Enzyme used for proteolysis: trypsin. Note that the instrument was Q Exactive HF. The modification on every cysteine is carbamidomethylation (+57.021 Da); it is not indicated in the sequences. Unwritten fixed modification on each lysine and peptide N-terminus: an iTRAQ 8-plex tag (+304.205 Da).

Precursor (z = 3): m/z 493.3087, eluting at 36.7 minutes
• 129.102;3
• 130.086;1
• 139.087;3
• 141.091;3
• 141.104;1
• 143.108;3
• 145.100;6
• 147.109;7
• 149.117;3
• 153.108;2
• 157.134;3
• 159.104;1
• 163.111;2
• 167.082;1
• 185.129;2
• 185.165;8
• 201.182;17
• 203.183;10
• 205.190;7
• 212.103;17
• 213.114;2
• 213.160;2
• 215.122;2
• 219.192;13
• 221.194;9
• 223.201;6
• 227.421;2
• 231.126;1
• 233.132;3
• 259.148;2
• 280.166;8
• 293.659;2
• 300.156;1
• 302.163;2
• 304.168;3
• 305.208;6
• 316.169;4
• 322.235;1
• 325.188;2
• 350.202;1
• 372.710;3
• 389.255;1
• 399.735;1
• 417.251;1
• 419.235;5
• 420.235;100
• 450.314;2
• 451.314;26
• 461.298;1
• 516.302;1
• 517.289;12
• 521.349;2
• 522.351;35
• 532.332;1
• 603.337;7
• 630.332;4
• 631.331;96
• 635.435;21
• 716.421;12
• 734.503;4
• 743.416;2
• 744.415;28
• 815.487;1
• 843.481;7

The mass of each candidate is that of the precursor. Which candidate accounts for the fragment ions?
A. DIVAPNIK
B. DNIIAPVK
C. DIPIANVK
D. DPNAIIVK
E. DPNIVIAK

(E)
In terms of matched b and y ions, the counts are 2 for A, 2 for B, 2 for C, 4 for D and 9 for E.

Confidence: high, 99%
Labelled peaks: 185.165 internal-IV-CO, 212.103 internal-PN, 213.160 internal-IV, 305.208 whole tag, 325.188 internal-PNI, 420.235 b1, 451.314 y1, 517.289 b2, 522.351 y2, 603.337 a3, 631.331 b3, 635.435 y3, 716.421 a4, 734.503 y4, 744.415 b4, 815.487 a5, 843.481 b5